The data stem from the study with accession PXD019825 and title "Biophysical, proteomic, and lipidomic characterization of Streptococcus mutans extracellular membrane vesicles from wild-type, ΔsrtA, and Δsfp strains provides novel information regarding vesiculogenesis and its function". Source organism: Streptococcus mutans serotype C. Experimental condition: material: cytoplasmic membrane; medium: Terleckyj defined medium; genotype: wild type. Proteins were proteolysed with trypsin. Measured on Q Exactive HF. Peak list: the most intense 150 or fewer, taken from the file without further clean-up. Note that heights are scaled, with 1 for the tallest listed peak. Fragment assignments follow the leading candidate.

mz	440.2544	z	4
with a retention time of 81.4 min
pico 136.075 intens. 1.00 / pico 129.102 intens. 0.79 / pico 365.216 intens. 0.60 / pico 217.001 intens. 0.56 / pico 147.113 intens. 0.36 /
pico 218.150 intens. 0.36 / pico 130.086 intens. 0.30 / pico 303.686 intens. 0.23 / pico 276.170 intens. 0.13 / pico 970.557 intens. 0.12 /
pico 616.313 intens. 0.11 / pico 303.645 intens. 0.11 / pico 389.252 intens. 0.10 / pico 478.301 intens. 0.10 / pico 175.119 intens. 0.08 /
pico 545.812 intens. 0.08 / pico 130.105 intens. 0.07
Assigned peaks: 147.11 y1+, 218.15 y2+, 365.22 y3+, 478.30 y4+, 276.17 b2+, 389.25 b3+, 129.10 y1-H2O+, 130.09 y1-NH3+, 136.08 Y immonium, 130.11 y1-H2O+ iso1
Assignment: FKIIKPDGAFYIFAK, 0.99
PTMs: none; Molecular formula: C89H132N18O19; Intensity explained: 75%; Cleavages seen: 6 of 14; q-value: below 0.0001; Source protein: Aminotransferase (IGS65_007805, A0AAX1K1Z3); Protein positions: 312-326; Protein's organism: Streptococcus mutans; Precursor neutral mass: 1756.988 Da; Stretches of unproven order: F1-K2, I4-Y11